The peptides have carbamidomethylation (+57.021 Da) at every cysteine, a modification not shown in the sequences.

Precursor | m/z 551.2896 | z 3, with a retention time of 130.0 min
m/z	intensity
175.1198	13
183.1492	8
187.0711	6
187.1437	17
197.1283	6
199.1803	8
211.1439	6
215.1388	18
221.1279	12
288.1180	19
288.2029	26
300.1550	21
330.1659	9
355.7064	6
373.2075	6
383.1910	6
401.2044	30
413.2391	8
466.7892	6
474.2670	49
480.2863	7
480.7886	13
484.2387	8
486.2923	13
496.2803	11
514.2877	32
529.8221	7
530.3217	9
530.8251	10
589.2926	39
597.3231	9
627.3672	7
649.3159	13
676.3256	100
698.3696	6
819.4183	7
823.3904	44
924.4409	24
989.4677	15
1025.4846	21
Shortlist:
- LTDALITTFSDGEIR: 0.99
Formula: C72H118N18O26
Intensity explained: 78%
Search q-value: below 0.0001
Protein: Ribose-phosphate pyrophosphokinase (prs, O67556)
Assigned peaks:
  676.3256 y6
  474.2670 y4
  823.3904 y7
  589.2926 y5
  514.2877 b5
  401.2044 b4
  288.2029 y2
  924.4409 y8
  300.1550 int(DAL)
  1025.4846 y9
  288.1180 int(TDA)
  215.1388 b2
  187.1437 a2
  486.2923 a5
  175.1198 y1
  496.2803 b5-18
  330.1659 b3
  413.2391 int(DALI)
  627.3672 b6
  187.0711 int(DA)
  383.1910 b4-18
  197.1283 b2-18
  373.2075 a4

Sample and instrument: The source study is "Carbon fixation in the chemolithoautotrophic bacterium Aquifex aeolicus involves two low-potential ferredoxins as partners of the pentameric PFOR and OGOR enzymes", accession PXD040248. Source species: Aquifex aeolicus. Sample conditions: strain: VF5; material: cells; medium: SME mineral medium with H2/CO2 and thiosulfate; time: late exponential phase; extract: soluble fraction. The protein sample was treated with trypsin for digestion. The mass spectrometer used was Q Exactive, with HCD as the fragmentation method.